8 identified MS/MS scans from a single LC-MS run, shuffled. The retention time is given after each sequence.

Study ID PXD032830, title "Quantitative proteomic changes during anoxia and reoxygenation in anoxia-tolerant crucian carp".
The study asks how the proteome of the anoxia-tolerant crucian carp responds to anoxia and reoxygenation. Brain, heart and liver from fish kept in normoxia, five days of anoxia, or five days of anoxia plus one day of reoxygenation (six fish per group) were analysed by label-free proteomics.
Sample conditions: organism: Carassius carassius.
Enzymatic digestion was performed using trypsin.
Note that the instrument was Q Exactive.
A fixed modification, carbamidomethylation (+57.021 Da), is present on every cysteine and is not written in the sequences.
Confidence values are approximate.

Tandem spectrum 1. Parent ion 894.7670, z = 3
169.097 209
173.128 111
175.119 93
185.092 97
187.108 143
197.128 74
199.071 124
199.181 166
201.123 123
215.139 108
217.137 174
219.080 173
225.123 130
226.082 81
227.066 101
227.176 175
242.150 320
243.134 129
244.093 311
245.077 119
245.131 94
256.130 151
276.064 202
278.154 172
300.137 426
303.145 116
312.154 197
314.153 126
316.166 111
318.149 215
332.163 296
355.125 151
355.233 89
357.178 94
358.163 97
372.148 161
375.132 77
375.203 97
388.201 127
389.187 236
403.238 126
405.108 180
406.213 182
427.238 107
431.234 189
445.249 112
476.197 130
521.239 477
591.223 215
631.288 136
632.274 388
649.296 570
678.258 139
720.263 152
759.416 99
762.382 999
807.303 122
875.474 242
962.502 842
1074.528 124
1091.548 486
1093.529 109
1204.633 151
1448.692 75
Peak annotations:
ion	m/z
b2-H2O	169.097
int. SL-CO	173.128
int. SP	185.092
b2	187.108
int. IL-CO	199.181
int. SL	201.123
int. EL-CO	215.139
int. MI-CO	217.137
int. SM	219.080
int. EL-H2O	225.123
int. DE-H2O	227.066
int. IL	227.176
int. LQ	242.150
int. EL	243.134
int. QD	244.093
int. DE	245.077
int. MI	245.131
int. SPA	256.130
int. CD	276.064
y2	278.154
b3-H2O	300.137
int. SMI-H2O	314.153
int. PAF	316.166
b3	318.149
int. SMI	332.163
int. ILQ	355.233
int. IQD	357.178
int. DEL	358.163
int. DQM	375.132
y3-H2O	388.201
y3-NH3	389.187
a4	403.238
int. CDE	405.108
y3	406.213
b4	431.234
int. SMIL	445.249
int. PAFC	476.197
y4	521.239
int. PAFCD	591.223
y5-H2O	631.288
y5-NH3	632.274
y5	649.296
int. PAFCDE	720.263
b7	759.416
y6	762.382
y7	875.474
y8	962.502
y9-NH3	1074.528
y9	1091.548
y10	1204.633
y12	1448.692
Likeliest peptide: VSMILQSPAFCDELESLIQDQMK - secure, 99%
Eluted at 163.4 min

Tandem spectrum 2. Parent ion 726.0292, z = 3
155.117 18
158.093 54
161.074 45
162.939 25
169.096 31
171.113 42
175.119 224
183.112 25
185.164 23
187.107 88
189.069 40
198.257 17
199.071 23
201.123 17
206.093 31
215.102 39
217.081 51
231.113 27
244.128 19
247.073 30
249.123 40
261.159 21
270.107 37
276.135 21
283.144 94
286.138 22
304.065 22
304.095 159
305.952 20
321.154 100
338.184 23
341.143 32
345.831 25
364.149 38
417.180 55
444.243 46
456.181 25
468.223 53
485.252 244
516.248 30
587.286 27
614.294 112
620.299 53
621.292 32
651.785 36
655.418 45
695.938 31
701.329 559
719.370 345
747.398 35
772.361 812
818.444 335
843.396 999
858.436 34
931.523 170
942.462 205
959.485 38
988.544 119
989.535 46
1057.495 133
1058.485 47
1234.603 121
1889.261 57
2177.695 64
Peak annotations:
ion	m/z
y1-NH3	158.093
int. GM-CO	161.074
int. IG	171.113
y1	175.119
int. DV-CO	187.107
int. GM	189.069
int. TD-H2O	199.071
int. DV	215.102
int. TD	217.081
int. FT-H2O	231.113
int. DK	244.128
int. MD	247.073
int. FT	249.123
b3	276.135
int. DVA	286.138
int. GMD	304.095
y2-NH3	321.154
y2	338.184
int. FTD	364.149
int. IGMD	417.180
int. TDKV	444.243
y3-NH3	468.223
y3	485.252
y4	614.294
b6	620.299
y5	701.329
b7	719.370
y6	772.361
b8	818.444
y7	843.396
b9	931.523
y8	942.462
b10	988.544
y9	1057.495
b12	1234.603
Likeliest peptide: AGFTDKVVIGMDVAASEFYR - secure, 99%
Eluted at 125.0 min

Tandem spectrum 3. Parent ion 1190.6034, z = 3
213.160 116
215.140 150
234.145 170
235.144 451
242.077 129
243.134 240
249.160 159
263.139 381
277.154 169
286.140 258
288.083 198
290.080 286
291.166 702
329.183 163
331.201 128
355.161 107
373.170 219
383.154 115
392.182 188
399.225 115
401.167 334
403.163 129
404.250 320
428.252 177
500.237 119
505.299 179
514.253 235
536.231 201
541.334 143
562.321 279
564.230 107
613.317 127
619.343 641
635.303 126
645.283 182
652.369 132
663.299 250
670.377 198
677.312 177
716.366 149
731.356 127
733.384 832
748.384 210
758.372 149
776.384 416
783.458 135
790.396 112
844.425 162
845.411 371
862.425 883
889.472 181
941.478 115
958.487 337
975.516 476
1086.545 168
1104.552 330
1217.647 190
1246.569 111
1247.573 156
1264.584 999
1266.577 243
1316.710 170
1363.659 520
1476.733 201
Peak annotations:
ion	m/z
int. VL	213.160
int. TL	215.140
y2	234.145
a2	235.144
int. LE	243.134
int. YI-CO	249.160
b2	263.139
int. YI	277.154
int. DGL	286.140
int. DDG	288.083
int. CE	290.080
y3	291.166
int. SLQ	329.183
int. IGSD	373.170
int. YID	392.182
int. DGLI	399.225
int. IDDG	401.167
int. CEI	403.163
y4	404.250
int. SLQV	428.252
y5	505.299
y6	562.321
y7	619.343
a6	635.303
b6-H2O	645.283
b6	663.299
y8-NH3	716.366
y8	733.384
a7	748.384
b7-H2O	758.372
b7	776.384
y9-H2O	844.425
y9-NH3	845.411
y9	862.425
b8	889.472
b9-H2O	958.487
y10	975.516
y11-H2O	1086.545
y11	1104.552
b11	1217.647
y12-H2O	1246.569
y12-NH3	1247.573
y12	1264.584
b12	1316.710
y13	1363.659
y14	1476.733
Likeliest peptide: VYIDDGLISLQVLEIGSDYLVCEIENGGTLGSK - secure, 99%
Eluted at 169.1 min

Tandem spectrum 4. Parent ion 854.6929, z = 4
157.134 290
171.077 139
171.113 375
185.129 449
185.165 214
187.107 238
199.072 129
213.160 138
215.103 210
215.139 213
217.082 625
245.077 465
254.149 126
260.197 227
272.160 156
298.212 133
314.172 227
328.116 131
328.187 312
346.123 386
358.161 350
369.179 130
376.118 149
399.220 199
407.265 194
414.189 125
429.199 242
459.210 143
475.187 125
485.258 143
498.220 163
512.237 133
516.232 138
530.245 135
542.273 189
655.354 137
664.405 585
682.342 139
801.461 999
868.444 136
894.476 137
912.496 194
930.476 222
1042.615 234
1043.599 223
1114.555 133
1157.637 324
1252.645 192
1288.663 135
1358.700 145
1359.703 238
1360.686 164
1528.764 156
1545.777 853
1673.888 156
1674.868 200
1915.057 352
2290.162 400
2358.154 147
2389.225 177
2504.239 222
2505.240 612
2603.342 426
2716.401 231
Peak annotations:
ion	m/z
int. LA-CO	157.134
b2	171.113
int. LA	185.129
int. LV-CO	185.165
int. VD-CO	187.107
int. TD-H2O	199.072
int. LV	213.160
int. VD	215.103
int. LT	215.139
int. TD	217.082
int. DE	245.077
b3-H2O	254.149
y2	260.197
b3	272.160
int. LAL	298.212
int. ELA	314.172
int. TDE-H2O	328.116
int. LVD	328.187
int. TDE	346.123
int. DEL	358.161
b4-H2O	369.179
int. MED	376.118
y3	407.265
int. DELA	429.199
int. LTDE	459.210
int. DVME	475.187
b5-H2O	498.220
b5	516.232
y6	664.405
b7-H2O	682.342
y7	801.461
y23 3+	868.444
b9-H2O	894.476
b9	912.496
y9	1042.615
y10	1157.637
y22 2+	1252.645
y11	1288.663
y24 2+	1358.700
y12	1359.703
y14-NH3	1528.764
y14	1545.777
y15	1673.888
y17	1915.057
y20	2290.162
y21	2389.225
y22	2504.239
y22 iso1	2505.240
y23	2603.342
y24	2716.401
Likeliest peptide: GLTDELALVDVMEDKLKGEAMDLQHGSLFLK - secure, 99%
Eluted at 161.1 min

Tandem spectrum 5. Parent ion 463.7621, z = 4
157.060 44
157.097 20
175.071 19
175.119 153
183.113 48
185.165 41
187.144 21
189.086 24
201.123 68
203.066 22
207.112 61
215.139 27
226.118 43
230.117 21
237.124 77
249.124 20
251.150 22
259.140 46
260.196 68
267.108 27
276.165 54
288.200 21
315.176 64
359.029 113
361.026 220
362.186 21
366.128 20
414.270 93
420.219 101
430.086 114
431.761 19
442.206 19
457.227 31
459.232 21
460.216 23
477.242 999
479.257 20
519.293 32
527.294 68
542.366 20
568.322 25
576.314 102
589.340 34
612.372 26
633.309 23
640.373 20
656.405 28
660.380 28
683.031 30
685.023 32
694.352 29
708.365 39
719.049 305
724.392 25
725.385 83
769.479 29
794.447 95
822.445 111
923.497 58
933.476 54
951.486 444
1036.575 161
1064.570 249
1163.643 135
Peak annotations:
ion	m/z
int. VG	157.097
y1	175.119
int. ST	189.086
a2	201.123
y5-H2O 2+	230.117
int. IH	251.150
y2-NH3	259.140
int. HE	267.108
y2	276.165
y4	420.219
y5-H2O	459.232
y5-NH3	460.216
y5	477.242
int. HEIV	479.257
y6	576.314
a7	794.447
b7	822.445
a8	923.497
b8-H2O	933.476
b8	951.486
a9	1036.575
b9	1064.570
b10	1163.643
Likeliest peptide: LDKSQIHEIVLVGGSTR - secure, 99%
Eluted at 43.3 min

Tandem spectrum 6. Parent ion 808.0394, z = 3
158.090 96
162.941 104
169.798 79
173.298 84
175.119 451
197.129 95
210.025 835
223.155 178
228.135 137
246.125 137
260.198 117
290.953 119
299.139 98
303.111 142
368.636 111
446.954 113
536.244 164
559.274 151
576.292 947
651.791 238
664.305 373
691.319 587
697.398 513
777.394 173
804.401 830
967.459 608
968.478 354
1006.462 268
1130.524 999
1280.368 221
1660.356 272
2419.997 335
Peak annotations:
ion	m/z
y1-NH3	158.090
y1	175.119
int. LN	228.135
b4	536.244
y4	576.292
b5	664.305
y5	691.319
b6	777.394
y6	804.401
y7	967.459
b8	1006.462
y8	1130.524
Likeliest peptide: SREYQLNDSAQYYLDCLQR - secure, 99%
Eluted at 96.8 min

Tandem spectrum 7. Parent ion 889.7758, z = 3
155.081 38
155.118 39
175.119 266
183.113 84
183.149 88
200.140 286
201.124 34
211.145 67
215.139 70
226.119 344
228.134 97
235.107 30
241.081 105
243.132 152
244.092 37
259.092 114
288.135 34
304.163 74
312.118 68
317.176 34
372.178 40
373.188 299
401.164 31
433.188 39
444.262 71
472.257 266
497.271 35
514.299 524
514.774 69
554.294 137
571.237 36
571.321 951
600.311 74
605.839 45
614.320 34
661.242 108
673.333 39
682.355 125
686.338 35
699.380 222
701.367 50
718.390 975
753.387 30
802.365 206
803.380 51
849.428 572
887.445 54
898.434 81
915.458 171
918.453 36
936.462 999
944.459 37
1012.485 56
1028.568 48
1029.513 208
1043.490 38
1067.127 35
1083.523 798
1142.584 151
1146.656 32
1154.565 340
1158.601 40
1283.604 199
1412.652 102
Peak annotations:
ion	m/z
int. GP	155.081
y1	175.119
int. LP-CO	183.149
a2	200.140
int. LP	211.145
int. EL-CO	215.139
int. PQ	226.119
b2	228.134
int. FS	235.107
int. EE-H2O	241.081
int. EL	243.132
int. NE	244.092
int. EE	259.092
y2	304.163
int. LEE	372.178
int. PQF	373.188
int. MFGP	433.188
int. PQFV	472.257
y4-NH3	497.271
y4	514.299
y5-NH3	554.294
y5	571.321
b5	600.311
int. PQFVSN	673.333
b6-NH3	682.355
b6	699.380
y6-NH3	701.367
y6	718.390
y7	849.428
y8-H2O	918.453
y8	936.462
y9	1083.523
b10	1142.584
y10	1154.565
y11	1283.604
y12	1412.652
Likeliest peptide: NLPQFVSNELLEEAFSMFGPIER - secure, 98%
Eluted at 167.8 min

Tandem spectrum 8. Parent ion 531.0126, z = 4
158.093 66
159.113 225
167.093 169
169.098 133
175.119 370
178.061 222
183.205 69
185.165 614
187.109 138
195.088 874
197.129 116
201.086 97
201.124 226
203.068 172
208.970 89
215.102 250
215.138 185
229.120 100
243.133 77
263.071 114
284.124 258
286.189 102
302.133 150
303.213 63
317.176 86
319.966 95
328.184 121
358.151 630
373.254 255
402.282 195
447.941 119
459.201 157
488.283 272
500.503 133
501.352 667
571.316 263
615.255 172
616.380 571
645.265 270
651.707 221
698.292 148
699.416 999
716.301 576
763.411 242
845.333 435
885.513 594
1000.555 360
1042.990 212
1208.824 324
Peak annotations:
ion	m/z
a2	167.093
b2	195.088
int. VDS-H2O	284.124
y2-NH3	286.189
int. VDS	302.133
y2	303.213
y8 3+	317.176
int. LVD	328.184
b3	358.151
y3	402.282
b4	459.201
y4	501.352
y5	616.380
b6	645.265
b7-H2O	698.292
y6-CH4SO	699.416
b7	716.301
y6	763.411
b8	845.333
y8-CH4SO	885.513
Likeliest peptide: GHYTEGAELVDSVM[Oxidation]DVVRK - secure, 99%
Eluted at 98.8 min